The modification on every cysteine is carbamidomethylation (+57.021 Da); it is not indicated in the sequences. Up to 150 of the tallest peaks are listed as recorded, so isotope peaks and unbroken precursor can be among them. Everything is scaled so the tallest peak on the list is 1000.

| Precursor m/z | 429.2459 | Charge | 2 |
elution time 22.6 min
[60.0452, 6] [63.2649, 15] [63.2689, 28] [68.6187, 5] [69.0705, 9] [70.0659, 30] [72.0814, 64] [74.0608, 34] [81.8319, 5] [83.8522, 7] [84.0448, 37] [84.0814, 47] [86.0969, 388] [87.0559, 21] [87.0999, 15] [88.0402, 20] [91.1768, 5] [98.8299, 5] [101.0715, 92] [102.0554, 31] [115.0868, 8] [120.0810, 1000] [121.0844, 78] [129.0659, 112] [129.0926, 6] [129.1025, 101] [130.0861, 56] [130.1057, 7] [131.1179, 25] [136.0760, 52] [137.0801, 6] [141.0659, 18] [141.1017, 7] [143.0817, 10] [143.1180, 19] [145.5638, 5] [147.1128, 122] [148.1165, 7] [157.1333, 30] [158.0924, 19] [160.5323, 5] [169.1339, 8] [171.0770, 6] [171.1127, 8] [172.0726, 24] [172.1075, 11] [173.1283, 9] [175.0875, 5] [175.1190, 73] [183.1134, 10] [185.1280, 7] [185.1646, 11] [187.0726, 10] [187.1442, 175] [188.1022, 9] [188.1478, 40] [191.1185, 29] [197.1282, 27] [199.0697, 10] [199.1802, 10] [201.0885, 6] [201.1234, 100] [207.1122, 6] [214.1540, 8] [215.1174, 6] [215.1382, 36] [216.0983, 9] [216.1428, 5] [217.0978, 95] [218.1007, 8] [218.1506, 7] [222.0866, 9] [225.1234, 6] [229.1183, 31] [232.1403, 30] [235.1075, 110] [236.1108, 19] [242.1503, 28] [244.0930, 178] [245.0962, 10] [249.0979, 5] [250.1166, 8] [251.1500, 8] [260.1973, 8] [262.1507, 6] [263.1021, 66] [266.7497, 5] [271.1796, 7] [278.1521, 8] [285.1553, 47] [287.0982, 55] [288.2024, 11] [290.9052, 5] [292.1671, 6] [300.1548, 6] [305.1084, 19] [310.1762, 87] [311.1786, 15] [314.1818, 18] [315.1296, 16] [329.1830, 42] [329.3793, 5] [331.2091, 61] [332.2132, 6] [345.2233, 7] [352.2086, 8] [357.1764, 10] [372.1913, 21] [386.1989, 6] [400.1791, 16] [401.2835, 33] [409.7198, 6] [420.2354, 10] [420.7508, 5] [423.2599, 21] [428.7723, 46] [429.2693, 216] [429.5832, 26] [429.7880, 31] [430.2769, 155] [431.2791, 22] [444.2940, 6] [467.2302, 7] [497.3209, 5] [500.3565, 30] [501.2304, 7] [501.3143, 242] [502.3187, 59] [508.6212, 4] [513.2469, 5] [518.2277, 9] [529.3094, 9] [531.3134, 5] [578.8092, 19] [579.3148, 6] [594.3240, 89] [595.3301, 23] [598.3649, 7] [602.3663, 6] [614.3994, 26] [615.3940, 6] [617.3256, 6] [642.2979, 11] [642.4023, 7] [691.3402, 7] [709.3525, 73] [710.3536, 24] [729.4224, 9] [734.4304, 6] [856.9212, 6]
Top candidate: GADIAVVGR
Chance of being right: 99%
Other candidates: none in contention
Chemical formula: C36H64N12O12
Theoretical neutral mass: 856.4767 Da
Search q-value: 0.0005
From protein: Uridine 5'-monophosphate synthase (PSYICH_LOCUS11791, A0A9P0GGE8)
Observed mass: 856.477 Da
Residues whose order the peaks leave open: G1-A2, A5-V6
Peaks accounted for: y1 175.1190, y2 232.1403, y3 331.2091, y5 501.3143, y6 614.3994, y7 729.4224, b2 129.0659, b3 244.0930, b4 357.1764, y1-NH3 158.0924, y3-NH3 314.1818, a2 101.0715, a3 216.0983, a4 329.1830, internal ADI 300.1548, Imm-V 72.0814, Imm-L/I 86.0969, Imm-D 88.0402, Imm-L/I 13C 87.0999, b3 13C 245.0962, y3 13C 332.2132, y5 13C 502.3187

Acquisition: The biological source of the sample is Psylliodes chrysocephalus. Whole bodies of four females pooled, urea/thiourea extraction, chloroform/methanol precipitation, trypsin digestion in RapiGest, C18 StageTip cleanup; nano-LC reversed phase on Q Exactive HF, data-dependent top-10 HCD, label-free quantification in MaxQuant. Recorded for this sample: material: whole body, adult females (pool of 4). Digestion enzyme: trypsin. Fragmentation type: HCD.